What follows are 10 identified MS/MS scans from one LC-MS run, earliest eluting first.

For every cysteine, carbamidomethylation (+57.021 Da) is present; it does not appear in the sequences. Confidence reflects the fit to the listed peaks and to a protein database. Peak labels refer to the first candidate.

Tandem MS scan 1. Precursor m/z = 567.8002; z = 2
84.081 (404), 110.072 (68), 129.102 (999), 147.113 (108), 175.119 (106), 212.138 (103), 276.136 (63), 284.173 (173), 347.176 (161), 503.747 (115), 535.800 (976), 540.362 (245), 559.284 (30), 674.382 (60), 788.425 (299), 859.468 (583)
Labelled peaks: 147.113 is y1 | 674.382 is y5 | 788.425 is y6 | 859.468 is y7 | 276.136 is b2 | 347.176 is b3 | 129.102 is y1-18 | 212.138 is b2-64 | 535.800 is precursor-64(2+) | 559.284 is precursor-17(2+) | 84.081 is immonium K-17
Proposed peptide: M[+15.9949]KANELREK
Estimated confidence: secure, 99%
Intensity explained: 84% | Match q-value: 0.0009 | Order taken from the database: M1-K2, E5-E8

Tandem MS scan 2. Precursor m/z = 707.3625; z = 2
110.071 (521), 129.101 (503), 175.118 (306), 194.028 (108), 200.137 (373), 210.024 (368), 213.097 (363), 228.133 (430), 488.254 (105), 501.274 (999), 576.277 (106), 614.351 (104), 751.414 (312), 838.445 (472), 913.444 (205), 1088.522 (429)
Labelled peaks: 175.118 is y1 | 501.274 is y5 | 614.351 is y6 | 751.414 is y7 | 838.445 is y8 | 488.254 is y9(2+) | 576.277 is b5 | 913.444 is b8 | 110.071 is immonium H
Proposed peptide: [-17.0265]-QVVEHSHLPAASR
Estimated confidence: secure, 99%
Intensity explained: 55% | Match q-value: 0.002 | Order taken from the database: Q1-E4, P9-S12

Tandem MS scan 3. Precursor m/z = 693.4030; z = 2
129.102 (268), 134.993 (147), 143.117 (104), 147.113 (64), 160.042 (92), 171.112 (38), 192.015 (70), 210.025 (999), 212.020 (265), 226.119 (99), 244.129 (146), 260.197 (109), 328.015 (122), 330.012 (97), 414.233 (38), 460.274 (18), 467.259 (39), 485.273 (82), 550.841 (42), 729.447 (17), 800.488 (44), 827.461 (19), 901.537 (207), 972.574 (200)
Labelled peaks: 147.113 is y1 | 260.197 is y2 | 460.274 is y4 | 729.447 is y7 | 800.488 is y8 | 901.537 is y9 | 972.574 is y10 | 550.841 is y11(2+) | 171.112 is b2 | 414.233 is b4 | 485.273 is b5 | 827.461 is b9 | 129.102 is y1-18 | 467.259 is b5-18 | 143.117 is a2 | 226.119 is internal-ATA-18 | 244.129 is internal-ATA
Proposed peptide: GIDKATAAVVAELK
Estimated confidence: secure, 99%
Intensity explained: 46% | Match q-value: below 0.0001 | Order taken from the database: G1-I2, A8-V9, A11-E12

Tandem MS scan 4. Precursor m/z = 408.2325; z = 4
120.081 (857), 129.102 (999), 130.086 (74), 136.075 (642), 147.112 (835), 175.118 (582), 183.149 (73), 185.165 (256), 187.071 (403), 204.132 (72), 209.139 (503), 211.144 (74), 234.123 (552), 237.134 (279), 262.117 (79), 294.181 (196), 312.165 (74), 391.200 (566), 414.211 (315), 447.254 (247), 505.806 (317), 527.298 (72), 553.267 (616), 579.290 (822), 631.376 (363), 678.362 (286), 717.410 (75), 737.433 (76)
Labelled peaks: 147.112 is y1 | 553.267 is y5 | 414.211 is b3 | 527.298 is b4 | 737.433 is b6 | 129.102 is y1-18 | 130.086 is y1-17 | 136.075 is immonium Y
Proposed peptide: YLHIPLIVQPDGHK
Estimated confidence: probable, 90%
Intensity explained: 35% | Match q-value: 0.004 | Order taken from the database: Y1-H3, P5-L6, I7-Q9, P10-H13

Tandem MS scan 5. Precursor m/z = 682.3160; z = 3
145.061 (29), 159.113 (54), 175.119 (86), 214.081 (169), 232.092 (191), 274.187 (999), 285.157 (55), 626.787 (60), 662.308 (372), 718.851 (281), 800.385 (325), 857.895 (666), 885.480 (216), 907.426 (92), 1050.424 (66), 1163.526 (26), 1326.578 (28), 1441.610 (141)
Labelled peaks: 175.119 is y1 | 274.187 is y2 | 626.787 is y10(2+) | 662.308 is y11(2+) | 718.851 is y12(2+) | 800.385 is y13(2+) | 857.895 is y14(2+) | 907.426 is y15(2+) | 145.061 is b2 | 232.092 is b3 | 1163.526 is y9-18 | 214.081 is b3-18
Proposed peptide: SGSVDYIAACEEAFRDVR
Estimated confidence: secure, 99%
Intensity explained: 85% | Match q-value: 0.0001 | Order taken from the database: S1-G2, A9-D16

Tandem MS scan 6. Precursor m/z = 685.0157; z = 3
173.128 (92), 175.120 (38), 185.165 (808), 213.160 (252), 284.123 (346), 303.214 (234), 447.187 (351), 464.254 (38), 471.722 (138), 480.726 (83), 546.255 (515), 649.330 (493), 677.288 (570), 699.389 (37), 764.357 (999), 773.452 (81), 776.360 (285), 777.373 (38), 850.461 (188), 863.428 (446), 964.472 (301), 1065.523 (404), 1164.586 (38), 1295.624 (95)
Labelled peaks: 464.254 is y4 | 649.330 is y6 | 764.357 is y7 | 863.428 is y8 | 964.472 is y9 | 1065.523 is y10 | 1164.586 is y11 | 1295.624 is y12 | 213.160 is b2 | 185.165 is a2 | 284.123 is internal-PGE | 447.187 is internal-PGEY | 546.255 is internal-PGEYV | 677.288 is internal-PGEYVM
Proposed peptide: LVPGEYVMVTTVDGQSMVK
Estimated confidence: secure, 99%
Intensity explained: 82% | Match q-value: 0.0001 | Order taken from the database: L1-V2, P3-V7, G14-Q15, S16-K19

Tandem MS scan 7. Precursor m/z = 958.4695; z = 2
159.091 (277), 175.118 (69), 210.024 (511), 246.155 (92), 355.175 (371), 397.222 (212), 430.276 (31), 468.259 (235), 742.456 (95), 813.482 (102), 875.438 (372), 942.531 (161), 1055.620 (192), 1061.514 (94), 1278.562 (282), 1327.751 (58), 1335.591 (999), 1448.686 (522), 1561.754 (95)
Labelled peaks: 175.118 is y1 | 875.438 is y8 | 1061.514 is y9 | 1278.562 is y11 | 1335.591 is y12 | 1561.754 is y14 | 355.175 is b3 | 468.259 is b4 | 397.222 is internal-PWL | 159.091 is immonium W
Proposed peptide: APWLLGGCWPQTAATMR
Estimated confidence: probable, 90%
Intensity explained: 63% | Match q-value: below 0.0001 | Order taken from the database: A1-W3, G7-C8, P10-M16

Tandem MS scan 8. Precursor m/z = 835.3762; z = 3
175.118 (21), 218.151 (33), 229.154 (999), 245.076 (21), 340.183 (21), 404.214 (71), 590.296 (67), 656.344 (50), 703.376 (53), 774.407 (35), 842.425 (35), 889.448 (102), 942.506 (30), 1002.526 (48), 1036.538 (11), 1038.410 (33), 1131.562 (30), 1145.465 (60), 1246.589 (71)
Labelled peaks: 218.151 is y2 | 404.214 is y4 | 590.296 is y5 | 703.376 is y6 | 774.407 is y7 | 889.448 is y8 | 1002.526 is y9 | 1131.562 is y10 | 1246.589 is y11 | 1145.465 is b10
Proposed peptide: DSGRPIEDCDLDELDALWGEAK
Estimated confidence: probable, 90%
Intensity explained: 32% | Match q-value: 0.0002 | Order taken from the database: D1-D10, G19-E20, A21-K22

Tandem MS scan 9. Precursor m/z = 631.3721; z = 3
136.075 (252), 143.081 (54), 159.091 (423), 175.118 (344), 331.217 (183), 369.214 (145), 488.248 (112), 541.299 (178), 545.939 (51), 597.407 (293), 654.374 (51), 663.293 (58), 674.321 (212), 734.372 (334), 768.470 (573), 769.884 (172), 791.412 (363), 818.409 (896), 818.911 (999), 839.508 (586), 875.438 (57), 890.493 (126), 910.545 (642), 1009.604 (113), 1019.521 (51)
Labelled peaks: 175.118 is y1 | 597.407 is y5 | 768.470 is y7 | 839.508 is y8 | 910.545 is y9 | 1009.604 is y10 | 541.299 is b5 | 654.374 is b6
Proposed peptide: QLDALLTQVAAGNPVLLR
Estimated confidence: probable, 90%
Intensity explained: 38% | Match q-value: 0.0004 | Order taken from the database: Q1-L5, T7-Q8, G12-N13, P14-L17

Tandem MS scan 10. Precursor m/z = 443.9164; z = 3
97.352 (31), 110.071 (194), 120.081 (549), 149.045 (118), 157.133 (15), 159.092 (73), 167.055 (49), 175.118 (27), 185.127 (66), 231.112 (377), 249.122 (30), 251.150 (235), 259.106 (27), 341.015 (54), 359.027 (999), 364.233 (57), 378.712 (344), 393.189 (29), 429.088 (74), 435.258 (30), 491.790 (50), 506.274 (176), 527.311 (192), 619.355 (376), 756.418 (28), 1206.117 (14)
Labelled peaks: 175.118 is y1 | 393.189 is y3 | 506.274 is y4 | 619.355 is y5 | 756.418 is y6 | 378.712 is y6(2+) | 435.258 is y7(2+) | 491.790 is y8(2+) | 527.311 is y9(2+) | 259.106 is b2-18 | 249.122 is a2 | 157.133 is internal-AL-28 | 185.127 is internal-AL | 251.150 is internal-LH | 364.233 is internal-LLH | 110.071 is immonium H | 120.081 is immonium F
Proposed peptide: EFALLHLLMSR
Estimated confidence: secure, 99%
Intensity explained: 58% | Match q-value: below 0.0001 | Order taken from the database: E1-F2, M9-S10

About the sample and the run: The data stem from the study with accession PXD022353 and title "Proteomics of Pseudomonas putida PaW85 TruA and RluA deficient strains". The biological material was derived from Pseudomonas putida KT2440. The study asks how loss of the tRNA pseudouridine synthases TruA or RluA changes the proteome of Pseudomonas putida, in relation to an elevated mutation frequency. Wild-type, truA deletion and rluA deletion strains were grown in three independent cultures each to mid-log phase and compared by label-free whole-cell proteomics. Cells grown in M9 glucose + casamino acids to mid-log (OD580 ~1.0); whole-cell proteome trypsin digested; label-free LC-MS/MS on Agilent 1200 nanoLC with LTQ Orbitrap XL; MaxQuant/Perseus quantification. The sample: strain: PaW85 (KT2440 isogenic); material: whole cells; genotype: truA deletion; medium: M9 glucose + casamino acids; time: mid-log phase. Peptides were generated by digestion with trypsin. Acquisition instrument: LTQ Orbitrap XL.